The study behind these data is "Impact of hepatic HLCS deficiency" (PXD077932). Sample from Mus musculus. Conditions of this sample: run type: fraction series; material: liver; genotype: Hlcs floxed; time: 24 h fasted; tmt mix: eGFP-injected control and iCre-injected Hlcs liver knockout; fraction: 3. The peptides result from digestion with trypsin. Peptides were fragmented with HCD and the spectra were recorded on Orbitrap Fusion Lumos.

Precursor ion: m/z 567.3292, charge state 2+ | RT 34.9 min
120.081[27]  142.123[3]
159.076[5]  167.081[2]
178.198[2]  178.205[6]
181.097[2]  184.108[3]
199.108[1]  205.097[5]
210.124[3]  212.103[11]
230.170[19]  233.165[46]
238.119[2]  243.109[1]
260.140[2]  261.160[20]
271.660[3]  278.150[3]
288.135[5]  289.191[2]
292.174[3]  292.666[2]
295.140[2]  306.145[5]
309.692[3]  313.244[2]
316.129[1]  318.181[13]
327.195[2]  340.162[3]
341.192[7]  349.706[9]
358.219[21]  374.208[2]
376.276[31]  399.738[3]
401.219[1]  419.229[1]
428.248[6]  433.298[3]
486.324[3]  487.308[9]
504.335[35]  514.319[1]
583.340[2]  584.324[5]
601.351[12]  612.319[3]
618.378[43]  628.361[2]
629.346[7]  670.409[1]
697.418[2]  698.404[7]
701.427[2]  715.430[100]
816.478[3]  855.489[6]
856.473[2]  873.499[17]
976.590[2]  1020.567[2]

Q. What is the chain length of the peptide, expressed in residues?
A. Residue count: 8.

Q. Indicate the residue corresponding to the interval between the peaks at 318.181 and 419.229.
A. The separation is 101.048, consistent with threonine (T) at residue mass 101.048.

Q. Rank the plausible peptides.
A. LFGTPNQK[+229.1629] (0.99)

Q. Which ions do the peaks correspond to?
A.
immonium F: 120.081
internal GT: 159.076
internal TP-H2O: 181.097
internal PN-CO: 184.108
internal TP: 199.108
internal FG: 205.097
internal PN: 212.103
cleaved tag: 230.170
a(2): 233.165
internal NQ: 243.109
b(2): 261.160
internal FGT-H2O: 288.135
internal FGT: 306.145
b(3): 318.181
internal PNQ: 340.162
y(4)-NH3^2+: 349.706
y(4)^2+: 358.219
y(1): 376.276
y(5)-H2O^2+: 399.738
b(4)-H2O: 401.219
b(4): 419.229
y(6)-H2O^2+: 428.248
y(2)-H2O: 486.324
y(2)-NH3: 487.308
y(2): 504.335
y(3)-NH3: 601.351
b(6)-H2O: 612.319
y(3): 618.378
y(4)-H2O: 697.418
y(4)-NH3: 698.404
y(4): 715.430
y(5): 816.478
y(6)-H2O: 855.489
y(6)-NH3: 856.473
y(6): 873.499
y(7): 1020.567

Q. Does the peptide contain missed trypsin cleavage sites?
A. No missed sites.